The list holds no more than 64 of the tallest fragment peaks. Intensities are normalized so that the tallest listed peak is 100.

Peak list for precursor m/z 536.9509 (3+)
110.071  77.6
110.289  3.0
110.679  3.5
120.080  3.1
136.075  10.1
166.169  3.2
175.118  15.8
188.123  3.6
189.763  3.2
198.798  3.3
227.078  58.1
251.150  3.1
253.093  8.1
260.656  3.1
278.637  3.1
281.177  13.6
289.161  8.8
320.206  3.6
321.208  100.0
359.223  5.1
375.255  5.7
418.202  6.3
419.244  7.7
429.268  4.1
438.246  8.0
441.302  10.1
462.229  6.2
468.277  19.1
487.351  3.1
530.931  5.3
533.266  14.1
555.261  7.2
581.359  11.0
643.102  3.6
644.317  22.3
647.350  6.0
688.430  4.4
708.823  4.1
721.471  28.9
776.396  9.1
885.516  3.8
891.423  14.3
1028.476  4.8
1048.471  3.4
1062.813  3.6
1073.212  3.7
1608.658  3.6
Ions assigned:
ion	m/z
H immonium	110.071
b1	468.277
y1	175.118
y7	891.423
b2	581.359
Y immonium	136.075
y6	776.396
y3	419.244
y5	647.350
y8	1028.476
Putative peptide: [+304.2071]-YLHDELDLMR
ID confidence: very high
Could also be: none
Modified residues: a TMTpro tag on the N-terminus
Mass error: +0.4 ppm
Explained intensity: 32%
Cleavages seen: 7 of 9
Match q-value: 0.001
Observed mass: 1607.831 Da

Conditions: The enzyme used for digestion was trypsin. The peptides were measured on Orbitrap Exploris 480. Multiply charged fragments may be listed at their singly charged m/z, since the data were charge-deconvoluted.